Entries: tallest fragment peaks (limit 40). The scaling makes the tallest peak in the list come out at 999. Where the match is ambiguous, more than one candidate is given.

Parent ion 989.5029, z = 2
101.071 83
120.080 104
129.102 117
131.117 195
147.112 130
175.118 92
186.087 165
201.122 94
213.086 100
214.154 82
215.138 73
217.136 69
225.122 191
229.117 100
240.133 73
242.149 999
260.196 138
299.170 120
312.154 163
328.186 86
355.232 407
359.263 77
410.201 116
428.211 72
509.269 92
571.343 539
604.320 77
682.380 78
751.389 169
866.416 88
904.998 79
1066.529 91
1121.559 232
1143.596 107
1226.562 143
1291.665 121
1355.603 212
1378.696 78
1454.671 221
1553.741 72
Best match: IQLMNSGIGW(+31.99)FQPDVLK
Est. probability: 0.85
Modified residues: dioxidation on W10
Chemical formula: C90H140N22O26S
Calculated mass: 1977.0030 Da
Intensity explained: 60%
Bond coverage: 9 of 16
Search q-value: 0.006
Source protein: BPI fold-containing family B member 1 (BPIFB1, Q8TDL5)
Residues: 407-423
Organism: Homo sapiens
Measured neutral mass: 1976.991 Da
Residues whose order the peaks leave open: I1-Q2, M4-N5, G7-I8, G9-Q12, P13-D14
Labelled peaks:
101.071 83 immonium Q
120.080 104 immonium F
129.102 117 y1-18
131.117 195 ?
147.112 130 y1
175.118 92 ?
186.087 165 ?
201.122 94 ?
213.086 100 PD internal
214.154 82 a2
215.138 73 ?
217.136 69 ?
225.122 191 b2-17
229.117 100 ?
240.133 73 ?
242.149 999 b2
260.196 138 y2
299.170 120 ?
312.154 163 PDV internal
328.186 86 DVL internal
355.232 407 b3
359.263 77 y3
410.201 116 ?
428.211 72 ?
509.269 92 ?
571.343 539 y5
604.320 77 ?
682.380 78 y6-17
751.389 169 ?
866.416 88 ?
904.998 79 ?
1066.529 91 ?
1121.559 232 y9
1143.596 107 ?
1226.562 143 ?
1291.665 121 y11
1355.603 212 ?
1378.696 78 y12
1454.671 221 ?
1553.741 72 ?

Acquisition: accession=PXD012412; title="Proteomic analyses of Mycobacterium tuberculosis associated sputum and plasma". Species listed for the study: Mycobacterium tuberculosis and Homo sapiens. Sample conditions: extract: FASP tryptic digest. The peptides result from digestion with trypsin. Setup: Q Exactive, HCD.